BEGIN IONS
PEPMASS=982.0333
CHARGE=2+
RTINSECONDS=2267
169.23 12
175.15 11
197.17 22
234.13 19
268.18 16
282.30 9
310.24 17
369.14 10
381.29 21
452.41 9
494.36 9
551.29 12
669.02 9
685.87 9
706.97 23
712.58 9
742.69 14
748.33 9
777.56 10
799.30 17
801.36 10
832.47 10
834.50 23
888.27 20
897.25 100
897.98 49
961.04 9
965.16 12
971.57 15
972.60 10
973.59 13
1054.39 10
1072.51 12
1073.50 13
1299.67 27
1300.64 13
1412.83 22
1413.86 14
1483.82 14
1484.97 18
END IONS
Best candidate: AVPVIAINLTHGTGTEVDR (0.99)
Modified residues: none
Molecular formula: C85H143N25O28
Precursor mass error: -0.7 ppm
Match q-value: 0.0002
Protein match: Iron-containing alcohol dehydrogenase (Ccel_0894, B8I8N3)
Observed mass: 1962.052 Da
Stretches of unproven order: A1-V2, N8-L9, T13-D18
Annotated peaks:
mz,ion
175.15,y(1)
268.18,b(3)
452.41,a(5)
551.29,b(6)
706.97,y(13)²⁺
742.69,y(14)²⁺
777.56,y(7)
799.30,y(15)²⁺
834.50,y(8)
888.27,y(17)-H2O²⁺
897.25,y(17)²⁺
971.57,y(9)
972.60,y(9)+i
1072.51,y(10)
1299.67,y(12)
1300.64,y(12)+i
1412.83,y(13)
1413.86,y(13)+i
1483.82,y(14)

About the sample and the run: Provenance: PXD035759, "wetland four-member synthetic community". Proteins were proteolysed with trypsin. Run on LTQ Orbitrap Elite, fragmented with HCD. The fragment scans are low resolution (about ±0.5 m/z).